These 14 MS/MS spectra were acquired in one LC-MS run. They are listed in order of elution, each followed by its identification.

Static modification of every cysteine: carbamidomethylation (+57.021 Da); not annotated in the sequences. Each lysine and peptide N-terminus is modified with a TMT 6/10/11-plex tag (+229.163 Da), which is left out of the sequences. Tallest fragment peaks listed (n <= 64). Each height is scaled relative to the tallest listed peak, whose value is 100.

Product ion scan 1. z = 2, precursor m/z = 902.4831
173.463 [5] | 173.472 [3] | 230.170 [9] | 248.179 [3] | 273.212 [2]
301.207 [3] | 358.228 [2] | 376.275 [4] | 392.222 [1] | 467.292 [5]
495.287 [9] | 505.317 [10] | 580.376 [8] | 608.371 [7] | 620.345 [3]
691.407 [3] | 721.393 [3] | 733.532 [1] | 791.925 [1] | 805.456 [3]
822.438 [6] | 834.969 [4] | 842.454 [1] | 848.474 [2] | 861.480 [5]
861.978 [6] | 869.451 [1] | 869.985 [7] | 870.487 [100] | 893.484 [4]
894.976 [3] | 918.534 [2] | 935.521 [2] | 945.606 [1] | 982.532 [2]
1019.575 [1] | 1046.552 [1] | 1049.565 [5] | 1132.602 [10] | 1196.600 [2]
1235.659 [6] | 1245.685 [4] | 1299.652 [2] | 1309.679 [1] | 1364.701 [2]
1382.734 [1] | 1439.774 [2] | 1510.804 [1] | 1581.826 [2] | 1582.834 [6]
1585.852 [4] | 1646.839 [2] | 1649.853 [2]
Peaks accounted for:
230.17,whole tag
273.21,a1+
301.21,b1+
358.23,b2+
376.28,y1+
467.29,a3+
495.29,b3+
505.32,y2+
580.38,a4+
608.37,b4+
620.35,y3+
691.41,b5-CH4SO+
721.39,y4+
822.44,y5+
869.45,b6+
870.49,precursor-CH4SO++
893.48,precursor-H2O++
918.53,b7-CH4SO+
935.52,y6+
982.53,b7+
1019.58,b8-CH4SO+
1049.57,y7+
1132.60,y8-CH4SO+
1196.60,y8+
1235.66,b10-CH4SO+
1245.69,y9-CH4SO+
1299.65,b10+
1309.68,y9+
1364.70,b11-CH4SO+
1439.77,y11-CH4SO+
Likeliest peptide: AGHIM[+15.9949]NITTDEK (confident)

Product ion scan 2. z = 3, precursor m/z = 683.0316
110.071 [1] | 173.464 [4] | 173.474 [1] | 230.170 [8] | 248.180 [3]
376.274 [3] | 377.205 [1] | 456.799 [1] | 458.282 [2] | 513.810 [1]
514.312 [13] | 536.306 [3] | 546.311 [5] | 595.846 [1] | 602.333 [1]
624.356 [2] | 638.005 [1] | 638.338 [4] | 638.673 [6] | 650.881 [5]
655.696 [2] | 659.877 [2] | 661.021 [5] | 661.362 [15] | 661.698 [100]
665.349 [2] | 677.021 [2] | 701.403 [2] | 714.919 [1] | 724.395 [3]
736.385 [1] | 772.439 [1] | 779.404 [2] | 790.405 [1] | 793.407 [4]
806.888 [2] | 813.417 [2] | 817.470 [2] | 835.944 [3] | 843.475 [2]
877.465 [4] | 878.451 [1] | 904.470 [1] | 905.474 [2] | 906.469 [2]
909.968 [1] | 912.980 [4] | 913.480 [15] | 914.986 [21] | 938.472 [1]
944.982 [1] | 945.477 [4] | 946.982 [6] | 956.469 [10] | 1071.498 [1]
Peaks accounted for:
230.17,whole tag
376.27,y1+
377.21,b1+
536.31,y2+
546.31,b5++
661.70,precursor-CH4SO+++
665.35,y3+
736.39,y4+
779.40,y9++
793.41,y5+
835.94,y10++
956.47,y6+
1071.50,y7+
Likeliest peptide: M[+15.9949]LKEDYGAECK (fairly confident)
Probable second peptide in the scan: AATEVAQTDLPPTHPIR [z=3] - b4+ 602.33, b5+ 701.40, b6+ 772.44, y7+ 817.47

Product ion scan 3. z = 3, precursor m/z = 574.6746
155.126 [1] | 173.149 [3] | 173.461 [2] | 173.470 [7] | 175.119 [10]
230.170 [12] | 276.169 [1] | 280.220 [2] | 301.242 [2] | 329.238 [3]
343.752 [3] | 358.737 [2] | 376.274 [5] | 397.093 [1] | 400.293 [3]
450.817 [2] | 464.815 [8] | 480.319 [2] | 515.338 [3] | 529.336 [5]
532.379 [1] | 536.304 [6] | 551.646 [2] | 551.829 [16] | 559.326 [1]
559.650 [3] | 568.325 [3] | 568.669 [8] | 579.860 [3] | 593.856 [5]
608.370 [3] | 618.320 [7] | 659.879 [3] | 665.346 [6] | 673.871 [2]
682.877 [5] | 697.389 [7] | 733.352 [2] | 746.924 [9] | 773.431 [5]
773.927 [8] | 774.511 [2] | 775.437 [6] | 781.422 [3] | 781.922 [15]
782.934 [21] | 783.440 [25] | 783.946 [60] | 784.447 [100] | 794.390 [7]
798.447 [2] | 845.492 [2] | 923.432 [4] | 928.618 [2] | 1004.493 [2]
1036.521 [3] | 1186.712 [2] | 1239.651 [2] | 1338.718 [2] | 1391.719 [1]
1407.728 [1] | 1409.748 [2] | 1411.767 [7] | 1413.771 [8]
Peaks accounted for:
230.17,whole tag
301.24,a1+
329.24,b1+
343.75,b2++
376.27,y1+
400.29,b3++
464.82,b4++
529.34,b5++
536.30,y2+
568.67,precursor-H2O+++
593.86,b6++
665.35,y3+
673.87,b7++
697.39,y7++
794.39,y4+
923.43,y5+
928.62,b4+
1036.52,y6+
1186.71,b6+
Likeliest peptide: VKLEEECK (confident)

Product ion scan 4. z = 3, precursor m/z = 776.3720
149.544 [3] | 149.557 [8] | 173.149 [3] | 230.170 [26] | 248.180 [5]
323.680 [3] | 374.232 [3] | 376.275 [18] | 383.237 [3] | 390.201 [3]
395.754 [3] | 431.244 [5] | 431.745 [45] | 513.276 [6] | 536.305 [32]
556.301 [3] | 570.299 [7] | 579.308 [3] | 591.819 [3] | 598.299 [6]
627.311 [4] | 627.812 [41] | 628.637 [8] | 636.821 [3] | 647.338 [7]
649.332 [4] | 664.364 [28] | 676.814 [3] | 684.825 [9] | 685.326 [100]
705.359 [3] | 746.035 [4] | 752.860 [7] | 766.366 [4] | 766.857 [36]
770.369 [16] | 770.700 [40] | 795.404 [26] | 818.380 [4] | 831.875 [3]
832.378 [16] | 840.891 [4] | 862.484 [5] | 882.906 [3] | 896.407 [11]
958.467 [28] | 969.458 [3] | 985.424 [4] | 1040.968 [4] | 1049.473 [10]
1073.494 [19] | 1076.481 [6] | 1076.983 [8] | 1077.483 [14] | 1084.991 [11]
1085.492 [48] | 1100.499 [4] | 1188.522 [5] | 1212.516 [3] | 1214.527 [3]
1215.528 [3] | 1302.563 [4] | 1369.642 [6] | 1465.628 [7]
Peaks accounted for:
230.17,whole tag
374.23,b2++
376.28,y1+
390.20,b1+
431.75,b3++
513.28,b4++
536.31,y2+
570.30,b5++
627.81,b6++
647.34,y3-NH3+
664.36,y3+
676.81,b7-NH3++
685.33,b7++
766.86,b8++
770.37,precursor-H2O+++
770.70,precursor-NH3+++
795.40,y4+
832.38,b9++
862.48,b3+
896.41,b10++
958.47,y5+
969.46,y11++
1073.49,y6+
1188.52,y7+
1302.56,y8+
1369.64,b7+
1465.63,y9+
Likeliest peptide: CKDYNDDYMQCK (confident)

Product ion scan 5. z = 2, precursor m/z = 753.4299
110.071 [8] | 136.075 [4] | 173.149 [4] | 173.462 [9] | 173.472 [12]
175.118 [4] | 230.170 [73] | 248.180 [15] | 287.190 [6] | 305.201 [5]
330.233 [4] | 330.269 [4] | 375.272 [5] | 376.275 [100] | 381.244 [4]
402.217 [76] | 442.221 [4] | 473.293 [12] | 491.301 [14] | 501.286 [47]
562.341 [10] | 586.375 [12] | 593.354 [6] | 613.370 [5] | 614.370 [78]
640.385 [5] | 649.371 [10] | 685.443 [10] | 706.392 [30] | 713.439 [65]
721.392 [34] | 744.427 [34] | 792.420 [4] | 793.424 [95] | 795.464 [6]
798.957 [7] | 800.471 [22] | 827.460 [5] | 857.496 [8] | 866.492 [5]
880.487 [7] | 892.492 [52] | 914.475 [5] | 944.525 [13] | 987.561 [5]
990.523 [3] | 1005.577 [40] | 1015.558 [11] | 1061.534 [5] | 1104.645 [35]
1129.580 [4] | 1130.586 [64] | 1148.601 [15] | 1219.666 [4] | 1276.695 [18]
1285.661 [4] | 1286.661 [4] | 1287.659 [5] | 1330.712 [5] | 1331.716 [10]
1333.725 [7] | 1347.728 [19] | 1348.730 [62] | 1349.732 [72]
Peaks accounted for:
230.17,whole tag
287.19,b1+
376.28,y1+
402.22,b2+
473.29,a3+
491.30,y2+
501.29,b3+
562.34,y3+
586.38,a4+
614.37,b4+
649.37,y4+
685.44,a5+
706.39,y5+
713.44,b5+
744.43,precursor-H2O++
793.42,y6+
800.47,b6+
857.50,b7+
892.49,y7+
944.53,b8+
987.56,y8-H2O+
1005.58,y8+
1015.56,b9+
1104.65,y9+
1130.59,b10+
1219.67,y10+
Likeliest peptide: GDVLVSGSADK (confident)

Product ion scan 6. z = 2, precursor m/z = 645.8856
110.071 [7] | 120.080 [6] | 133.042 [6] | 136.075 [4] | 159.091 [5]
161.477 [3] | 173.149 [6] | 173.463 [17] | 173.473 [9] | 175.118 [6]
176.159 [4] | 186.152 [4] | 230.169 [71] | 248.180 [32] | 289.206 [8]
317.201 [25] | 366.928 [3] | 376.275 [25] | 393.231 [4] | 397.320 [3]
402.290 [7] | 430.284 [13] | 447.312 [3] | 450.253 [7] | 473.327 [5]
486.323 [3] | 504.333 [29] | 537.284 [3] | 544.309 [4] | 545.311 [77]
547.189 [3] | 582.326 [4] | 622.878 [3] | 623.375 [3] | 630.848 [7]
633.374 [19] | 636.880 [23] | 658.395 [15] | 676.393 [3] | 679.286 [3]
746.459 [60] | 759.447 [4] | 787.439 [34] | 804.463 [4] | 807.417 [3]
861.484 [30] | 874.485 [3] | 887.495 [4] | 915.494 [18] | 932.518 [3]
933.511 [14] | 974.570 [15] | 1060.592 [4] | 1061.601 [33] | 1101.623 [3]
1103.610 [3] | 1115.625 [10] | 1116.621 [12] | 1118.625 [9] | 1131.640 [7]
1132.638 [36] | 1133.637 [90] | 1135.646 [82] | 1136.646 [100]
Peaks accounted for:
230.17,whole tag
289.21,a1+
317.20,b1+
376.28,y1+
402.29,a2+
430.28,b2+
486.32,y2-H2O+
504.33,y2+
545.31,b3+
633.37,y3+
636.88,precursor-H2O++
658.40,b4+
746.46,y4+
759.45,a5+
787.44,b5+
861.48,y5+
887.50,a6+
915.49,b6+
974.57,y6+
Likeliest peptide: SIDLEQK (confident)

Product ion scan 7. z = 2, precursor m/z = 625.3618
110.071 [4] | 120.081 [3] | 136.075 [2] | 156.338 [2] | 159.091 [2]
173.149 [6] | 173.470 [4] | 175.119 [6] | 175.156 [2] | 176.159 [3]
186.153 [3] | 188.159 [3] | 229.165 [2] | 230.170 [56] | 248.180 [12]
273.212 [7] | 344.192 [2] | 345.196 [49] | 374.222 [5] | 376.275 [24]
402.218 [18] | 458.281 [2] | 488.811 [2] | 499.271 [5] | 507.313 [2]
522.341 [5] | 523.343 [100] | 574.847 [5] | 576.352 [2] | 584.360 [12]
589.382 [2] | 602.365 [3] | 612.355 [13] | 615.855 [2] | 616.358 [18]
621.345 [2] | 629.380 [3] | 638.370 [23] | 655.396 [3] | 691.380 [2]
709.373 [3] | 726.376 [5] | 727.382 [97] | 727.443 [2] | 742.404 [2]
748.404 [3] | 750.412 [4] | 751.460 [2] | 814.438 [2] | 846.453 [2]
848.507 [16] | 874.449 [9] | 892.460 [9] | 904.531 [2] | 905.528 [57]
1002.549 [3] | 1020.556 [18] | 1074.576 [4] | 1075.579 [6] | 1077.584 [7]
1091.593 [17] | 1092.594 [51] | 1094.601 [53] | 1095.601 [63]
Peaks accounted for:
120.08,immonium F
230.17,whole tag
345.20,b1+
374.22,a2+
376.28,y1+
402.22,b2+
499.27,b3+
523.34,y2+
584.36,a4+
612.36,b4+
616.36,precursor-H2O++
621.35,y3-NH3+
638.37,y3+
709.37,b5-H2O+
727.38,b5+
751.46,y4+
846.45,a6+
848.51,y5+
874.45,b6+
905.53,y6+
Likeliest peptide: DGPIDFK (confident)

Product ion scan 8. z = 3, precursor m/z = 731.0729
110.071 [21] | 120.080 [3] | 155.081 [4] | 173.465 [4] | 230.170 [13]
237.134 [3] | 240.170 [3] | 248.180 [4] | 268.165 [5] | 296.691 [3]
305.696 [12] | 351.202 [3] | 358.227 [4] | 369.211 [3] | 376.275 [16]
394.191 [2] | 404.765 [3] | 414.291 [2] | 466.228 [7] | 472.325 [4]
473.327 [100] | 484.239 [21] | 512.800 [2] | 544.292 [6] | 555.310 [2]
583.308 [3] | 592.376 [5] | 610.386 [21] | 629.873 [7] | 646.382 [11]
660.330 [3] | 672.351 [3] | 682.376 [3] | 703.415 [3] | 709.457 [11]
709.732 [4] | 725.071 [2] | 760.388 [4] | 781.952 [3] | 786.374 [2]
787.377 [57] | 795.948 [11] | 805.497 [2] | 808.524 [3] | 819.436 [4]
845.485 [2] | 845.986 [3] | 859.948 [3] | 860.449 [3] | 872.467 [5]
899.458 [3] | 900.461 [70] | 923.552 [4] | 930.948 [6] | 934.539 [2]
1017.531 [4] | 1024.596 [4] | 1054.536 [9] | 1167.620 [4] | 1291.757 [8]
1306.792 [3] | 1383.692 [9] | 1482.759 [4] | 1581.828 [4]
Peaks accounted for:
110.07,immonium H
155.08,internal PG
230.17,whole tag
237.13,internal VH
268.17,internal IPG
305.70,y3++
358.23,b1+
369.21,internal PGLT
376.28,y1+
404.77,y5++
473.33,y2+
484.24,internal PGLTD
512.80,y7++
544.29,b3+
583.31,internal PGLTDV
592.38,y3-H2O+
610.39,y3+
646.38,y10++
672.35,b4+
709.46,y4+
725.07,precursor-H2O+++
787.38,b5+
808.52,y5+
859.95,b14++
860.45,b14++ iso1
872.47,a6+
900.46,b6+
923.55,y6+
1024.60,y7+
1054.54,b8+
1167.62,b9+
1291.76,y10+
1383.69,b11+
1482.76,b12+
1581.83,b13+
Likeliest peptide: QGEQDIPGLTDVVHPK (confident)

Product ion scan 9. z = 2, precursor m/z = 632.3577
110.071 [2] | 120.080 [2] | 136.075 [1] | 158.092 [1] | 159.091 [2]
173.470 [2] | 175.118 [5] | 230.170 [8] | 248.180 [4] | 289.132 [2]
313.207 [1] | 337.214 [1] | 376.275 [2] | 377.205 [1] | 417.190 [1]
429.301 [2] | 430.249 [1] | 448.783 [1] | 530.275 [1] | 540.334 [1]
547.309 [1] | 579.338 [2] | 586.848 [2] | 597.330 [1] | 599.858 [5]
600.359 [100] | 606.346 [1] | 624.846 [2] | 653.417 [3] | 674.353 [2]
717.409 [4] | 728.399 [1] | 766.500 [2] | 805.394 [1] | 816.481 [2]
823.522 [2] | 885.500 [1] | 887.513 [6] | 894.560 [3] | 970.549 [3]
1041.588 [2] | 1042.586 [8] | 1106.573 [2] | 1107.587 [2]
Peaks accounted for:
158.09,y1-NH3+
175.12,y1+
230.17,whole tag
289.13,y2-NH3+
377.21,b1+
417.19,y4-NH3+
530.28,y5-NH3+
540.33,b4-CH4SO+
547.31,b3+
600.36,precursor-CH4SO++
653.42,b5-CH4SO+
717.41,b5+
766.50,b6-CH4SO+
816.48,y8+
823.52,b7-CH4SO+
887.51,b7+
894.56,b8-CH4SO+
Likeliest peptide: M[+15.9949]AVGLIGAMR (fairly confident)

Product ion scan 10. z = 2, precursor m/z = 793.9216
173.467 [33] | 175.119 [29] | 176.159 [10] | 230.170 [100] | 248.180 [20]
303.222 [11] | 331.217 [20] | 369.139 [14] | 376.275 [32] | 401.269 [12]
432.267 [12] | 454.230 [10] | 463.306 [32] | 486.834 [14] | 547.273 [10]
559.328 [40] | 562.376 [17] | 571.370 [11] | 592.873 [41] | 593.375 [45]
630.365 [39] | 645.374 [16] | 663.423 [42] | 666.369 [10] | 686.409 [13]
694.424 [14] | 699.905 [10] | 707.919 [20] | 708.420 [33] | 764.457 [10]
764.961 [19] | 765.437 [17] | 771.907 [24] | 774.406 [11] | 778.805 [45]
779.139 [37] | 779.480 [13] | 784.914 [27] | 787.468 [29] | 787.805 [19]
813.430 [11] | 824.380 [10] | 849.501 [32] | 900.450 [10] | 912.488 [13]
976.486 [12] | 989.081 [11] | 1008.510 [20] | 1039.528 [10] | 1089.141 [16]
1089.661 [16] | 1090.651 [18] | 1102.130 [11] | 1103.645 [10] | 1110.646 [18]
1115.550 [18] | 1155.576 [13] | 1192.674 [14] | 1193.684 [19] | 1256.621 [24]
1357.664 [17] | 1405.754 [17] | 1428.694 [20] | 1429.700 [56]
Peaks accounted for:
175.12,y1+
230.17,whole tag
303.22,a1+
331.22,b1+
432.27,b2+
666.37,b4+
774.41,y8+
784.91,precursor-H2O++
813.43,b5+
900.45,b6+
1008.51,y10+
1115.55,b9+
1155.58,y11+
1256.62,y12+
Likeliest peptide: TTFSFSTGGPSLR (confident)

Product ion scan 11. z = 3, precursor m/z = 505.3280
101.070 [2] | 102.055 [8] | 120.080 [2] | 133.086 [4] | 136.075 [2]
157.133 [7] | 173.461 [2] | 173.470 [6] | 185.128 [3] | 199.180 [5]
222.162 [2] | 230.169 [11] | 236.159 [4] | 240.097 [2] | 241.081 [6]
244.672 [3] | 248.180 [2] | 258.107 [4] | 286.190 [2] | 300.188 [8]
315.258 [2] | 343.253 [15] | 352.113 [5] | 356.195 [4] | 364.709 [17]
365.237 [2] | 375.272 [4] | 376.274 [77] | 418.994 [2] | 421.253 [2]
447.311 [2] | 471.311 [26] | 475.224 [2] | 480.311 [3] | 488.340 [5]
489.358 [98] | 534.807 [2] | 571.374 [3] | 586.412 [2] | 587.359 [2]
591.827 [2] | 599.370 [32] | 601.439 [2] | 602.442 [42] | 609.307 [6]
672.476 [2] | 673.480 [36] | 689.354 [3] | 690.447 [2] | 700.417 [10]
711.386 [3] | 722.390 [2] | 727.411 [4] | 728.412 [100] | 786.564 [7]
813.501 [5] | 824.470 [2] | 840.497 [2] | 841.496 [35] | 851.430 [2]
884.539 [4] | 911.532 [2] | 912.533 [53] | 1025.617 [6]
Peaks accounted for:
101.07,immonium Q
102.06,immonium E
157.13,internal LA-CO
185.13,internal LA
230.17,whole tag
240.10,internal QE-H2O
258.11,internal QE
315.26,a1+
343.25,b1+
376.27,y1+
471.31,b2+
489.36,y2+
571.37,a3+
599.37,b3+
602.44,y3+
673.48,y4+
700.42,a4+
711.39,b4-NH3+
728.41,b4+
786.56,y5+
813.50,a5+
824.47,b5-NH3+
841.50,b5+
884.54,a6+
912.53,b6+
1025.62,b7+
Likeliest peptide: LQQELAIIK (confident)

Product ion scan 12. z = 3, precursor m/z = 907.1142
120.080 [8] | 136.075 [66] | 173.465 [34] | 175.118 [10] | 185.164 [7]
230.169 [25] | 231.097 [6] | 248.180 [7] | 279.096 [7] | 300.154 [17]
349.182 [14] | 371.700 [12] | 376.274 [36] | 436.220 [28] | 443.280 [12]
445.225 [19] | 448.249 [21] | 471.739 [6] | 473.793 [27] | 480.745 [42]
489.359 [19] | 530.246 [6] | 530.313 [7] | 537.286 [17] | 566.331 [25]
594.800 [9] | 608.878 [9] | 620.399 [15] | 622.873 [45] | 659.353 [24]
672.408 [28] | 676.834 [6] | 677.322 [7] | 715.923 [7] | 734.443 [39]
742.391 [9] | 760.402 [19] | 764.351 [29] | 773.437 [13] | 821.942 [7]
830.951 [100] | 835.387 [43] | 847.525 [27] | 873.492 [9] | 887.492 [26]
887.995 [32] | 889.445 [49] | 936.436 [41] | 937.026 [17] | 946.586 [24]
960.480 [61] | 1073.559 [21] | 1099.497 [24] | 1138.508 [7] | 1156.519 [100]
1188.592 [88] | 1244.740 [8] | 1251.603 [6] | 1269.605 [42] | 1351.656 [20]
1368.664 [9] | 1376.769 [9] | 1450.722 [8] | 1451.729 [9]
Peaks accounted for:
136.08,immonium Y
175.12,y1+
230.17,whole tag
231.10,internal ET
279.10,internal DY
300.15,internal ALD
349.18,y3+
443.28,b2+
448.25,y4+
530.31,b3+
659.35,b4+
677.32,y6+
742.39,b5-H2O+
760.40,b5+
764.35,y7+
835.39,y8+
889.45,b6+
936.44,y9+
960.48,b7+
1073.56,b8+
1099.50,y10+
1138.51,y11-H2O+
1156.52,y11+
1188.59,b9+
1251.60,y12-H2O+
1269.61,y12+
1351.66,b10+
1368.66,y13+
1450.72,b11+
1451.73,b11+ iso1
Likeliest peptide: NVSETEALDYVLGYTASNDVSSR (confident)

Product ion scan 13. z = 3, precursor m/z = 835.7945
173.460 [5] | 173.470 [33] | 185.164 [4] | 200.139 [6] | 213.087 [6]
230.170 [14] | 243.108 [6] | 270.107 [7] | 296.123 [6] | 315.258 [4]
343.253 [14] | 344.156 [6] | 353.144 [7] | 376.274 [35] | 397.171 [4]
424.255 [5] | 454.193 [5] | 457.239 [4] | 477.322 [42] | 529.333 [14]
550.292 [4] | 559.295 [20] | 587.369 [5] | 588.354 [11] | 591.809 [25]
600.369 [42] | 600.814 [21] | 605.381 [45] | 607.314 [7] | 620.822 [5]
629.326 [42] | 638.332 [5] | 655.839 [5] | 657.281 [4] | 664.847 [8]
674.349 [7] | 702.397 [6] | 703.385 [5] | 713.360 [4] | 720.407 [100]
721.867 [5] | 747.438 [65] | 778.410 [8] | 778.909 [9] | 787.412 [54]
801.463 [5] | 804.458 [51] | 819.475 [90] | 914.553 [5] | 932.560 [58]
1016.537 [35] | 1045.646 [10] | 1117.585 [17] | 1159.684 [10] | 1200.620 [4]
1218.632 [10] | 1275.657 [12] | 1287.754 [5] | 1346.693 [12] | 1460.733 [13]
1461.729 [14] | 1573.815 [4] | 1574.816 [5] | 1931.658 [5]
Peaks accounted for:
213.09,internal PD
230.17,whole tag
243.11,internal GAN
270.11,internal GPD
315.26,a1+
343.25,b1+
344.16,internal TGAN
376.27,y1+
477.32,y2+
529.33,b2+
587.37,y3-H2O+
588.35,y3-NH3+
600.37,b3+
605.38,y3+
702.40,y4-H2O+
703.39,y4-NH3+
720.41,y4+
747.44,b4+
801.46,y5-H2O+
804.46,b5+
819.48,y5+
914.55,y6-H2O+
932.56,y6+
1016.54,b7+
1045.65,y7+
1117.59,b8+
1159.68,y8+
1200.62,b9-H2O+
1218.63,b9+
1275.66,b10+
1287.75,y10+
1346.69,b11+
1460.73,b12+
1461.73,b12+ iso1
1573.82,b13+
1574.82,b13+ iso1
Likeliest peptide: IWAFGPDTTGANLLVDQTK (confident)

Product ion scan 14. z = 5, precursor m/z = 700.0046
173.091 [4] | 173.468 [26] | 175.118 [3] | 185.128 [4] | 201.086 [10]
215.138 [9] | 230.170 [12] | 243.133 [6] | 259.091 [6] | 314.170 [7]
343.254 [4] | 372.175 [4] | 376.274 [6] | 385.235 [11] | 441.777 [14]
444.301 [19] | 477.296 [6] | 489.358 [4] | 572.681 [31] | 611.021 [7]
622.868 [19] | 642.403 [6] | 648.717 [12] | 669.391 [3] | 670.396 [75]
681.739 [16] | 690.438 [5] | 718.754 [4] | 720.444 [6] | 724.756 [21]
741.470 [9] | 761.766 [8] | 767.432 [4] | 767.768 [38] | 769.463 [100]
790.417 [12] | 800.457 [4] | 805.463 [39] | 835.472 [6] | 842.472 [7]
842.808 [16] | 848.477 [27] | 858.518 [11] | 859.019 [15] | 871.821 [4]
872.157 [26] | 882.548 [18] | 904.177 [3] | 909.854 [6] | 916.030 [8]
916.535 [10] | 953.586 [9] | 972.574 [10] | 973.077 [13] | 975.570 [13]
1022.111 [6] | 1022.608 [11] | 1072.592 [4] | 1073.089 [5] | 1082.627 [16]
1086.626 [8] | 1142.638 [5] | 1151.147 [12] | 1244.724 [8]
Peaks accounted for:
173.09,internal AE-CO
175.12,y1+
185.13,internal LA
201.09,internal AE
215.14,internal EI-CO
230.17,whole tag
243.13,internal EI
259.09,internal EE
314.17,internal LAE
343.25,b1+
372.18,internal EIE
444.30,b2+
572.68,y11+++
611.02,y12+++
622.87,y9++
642.40,a4+
648.72,y13+++
670.40,b4+
681.74,y14+++
724.76,y15+++
741.47,a5+
767.77,y16+++
769.46,b5+
790.42,y7+
805.46,y17+++
848.48,y18+++
858.52,y11++
859.02,y11++ iso1
872.16,y19+++
882.55,b6+
909.85,y20+++
916.03,y12++
916.54,y12++ iso1
953.59,b7+
972.57,y13++
973.08,y13++ iso1
1022.11,y14++
1022.61,y14++ iso1
1082.63,b8+
1086.63,y15++
1142.64,y16-NH3++
1151.15,y16++
1244.72,y9+
Likeliest peptide: LTPEVLAEIEEVLDNKPKPVNTFGR (confident)

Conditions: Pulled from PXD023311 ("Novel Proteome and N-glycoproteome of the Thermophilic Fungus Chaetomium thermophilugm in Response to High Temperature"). The sample was sourced from Thermochaetoides thermophila. Sample conditions: strain: CGMCC 3.17990; material: mycelium; medium: CCM medium; time: 3 days growth; temperature: 30, 50 and 55 °C mixed in one TMT set; fraction: 13. Protein digestion was performed with trypsin. Instrument: Q Exactive Plus, HCD.